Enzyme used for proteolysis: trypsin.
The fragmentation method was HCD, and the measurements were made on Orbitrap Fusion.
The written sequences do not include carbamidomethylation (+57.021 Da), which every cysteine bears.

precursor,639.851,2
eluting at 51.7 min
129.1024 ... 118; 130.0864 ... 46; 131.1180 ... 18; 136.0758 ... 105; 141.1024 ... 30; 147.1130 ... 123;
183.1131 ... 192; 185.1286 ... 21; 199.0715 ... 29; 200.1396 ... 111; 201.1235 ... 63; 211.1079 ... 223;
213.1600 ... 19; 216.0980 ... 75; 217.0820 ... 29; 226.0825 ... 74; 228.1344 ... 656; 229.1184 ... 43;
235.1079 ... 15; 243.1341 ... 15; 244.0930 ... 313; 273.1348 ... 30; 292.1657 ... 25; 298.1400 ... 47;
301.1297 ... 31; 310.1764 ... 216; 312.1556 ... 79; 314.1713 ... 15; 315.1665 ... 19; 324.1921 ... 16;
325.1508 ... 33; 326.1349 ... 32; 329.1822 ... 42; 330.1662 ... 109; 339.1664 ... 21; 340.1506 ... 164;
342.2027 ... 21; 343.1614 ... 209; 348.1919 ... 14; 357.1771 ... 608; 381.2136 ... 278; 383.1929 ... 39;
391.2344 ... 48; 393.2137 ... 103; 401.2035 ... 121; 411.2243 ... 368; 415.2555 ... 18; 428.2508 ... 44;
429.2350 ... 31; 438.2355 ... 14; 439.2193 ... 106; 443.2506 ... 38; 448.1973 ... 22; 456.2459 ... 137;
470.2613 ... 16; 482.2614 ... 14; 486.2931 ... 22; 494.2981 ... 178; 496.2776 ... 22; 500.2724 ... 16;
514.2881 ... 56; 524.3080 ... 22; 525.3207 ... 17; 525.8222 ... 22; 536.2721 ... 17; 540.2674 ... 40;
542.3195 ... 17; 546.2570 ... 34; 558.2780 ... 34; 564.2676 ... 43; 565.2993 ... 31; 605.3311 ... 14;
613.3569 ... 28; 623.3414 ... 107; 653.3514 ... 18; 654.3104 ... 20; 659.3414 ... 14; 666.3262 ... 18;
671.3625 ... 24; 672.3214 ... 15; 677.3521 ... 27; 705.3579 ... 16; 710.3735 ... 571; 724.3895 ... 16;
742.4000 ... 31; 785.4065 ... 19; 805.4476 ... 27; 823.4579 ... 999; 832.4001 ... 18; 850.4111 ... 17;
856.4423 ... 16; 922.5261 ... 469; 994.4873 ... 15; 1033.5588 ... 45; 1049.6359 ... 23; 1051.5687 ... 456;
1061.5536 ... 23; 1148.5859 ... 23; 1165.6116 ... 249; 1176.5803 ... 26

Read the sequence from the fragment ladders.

The neutral mass of the precursor (m/z 639.851, 2+) is 1277.687 Da.

y series, C-terminal residue first, counted from water plus a proton (19.018):
y1 147.1130: +128.0952 = K
y2 310.1764: +163.0634 = Y
y3 381.2136: +71.0372 = A
y4 494.2981: +113.0845 = L/I
y5 623.3414: +129.0433 = E
y6 710.3735: +87.0321 = S
y7 823.4579: +113.0844 = L/I
y8 922.5261: +99.0682 = V
y9 1051.5687: +129.0426 = E
y10 1165.6116: +114.0429 = N
Between the last y ion and the whole peptide (MH+): 113.08 = L/I

b series, reading in from the N-terminus, initial value a proton (1.007):
b2 228.1344: +227.1271 = perhaps A + R, or L/I + N, or Q + V (order unknown)
b3 357.1771: +129.0427 = E
b4 456.2459: +99.0688 = V
b(n) 785.4065: +329.1606 = residues left unassigned

The peptide INEVLSEIAYK is the match, with a theoretical mass of 1277.687 Da. The steps do not tell L from I, so the letters chosen there are not shown by the ladders.

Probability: 99%
What each peak is:
ion	m/z
y7	823.46
b2	228.13
b3	357.18
y6	710.37
y8	922.53
y9	1051.57
int(NE)	244.09
y3	381.21
y10	1165.61
b2-NH3	211.11
y2	310.18
int(NEV)	343.16
int(LS-H2O)	183.11
y4	494.30
b3-NH3	340.15
b4	456.25
y1	147.11
int(SEIA)	401.20
y1-H2O	129.10
a2	200.14
int(LSE)	330.17
y5	623.34
b4-NH3	439.22
imm(Y)	136.08
int(LSE-H2O)	312.16
int(NE-CO)	216.10
int(NE-H2O)	226.08
int(LS)	201.12
y1-NH3	130.09
y9-H2O	1033.56
a4	428.25
int(EV)	229.12
a3	329.18
int(LSEI)	443.25
int(NEV-H2O)	325.15
int(EVLS)	429.24
int(SE)	217.08
int(SE-H2O)	199.07
y7-H2O	805.45
y2-H2O	292.17
y10-NH3	1148.59
int(IA)	185.13
b3-H2O	339.17
int(EVL)	342.20
b7	785.41
int(VL)	213.16
int(EVL-H2O)	324.19
int(EI)	243.13
int(EIA)	314.17
int(AY)	235.11
y5-H2O	605.33
int(IAY)	348.19
b4-H2O	438.24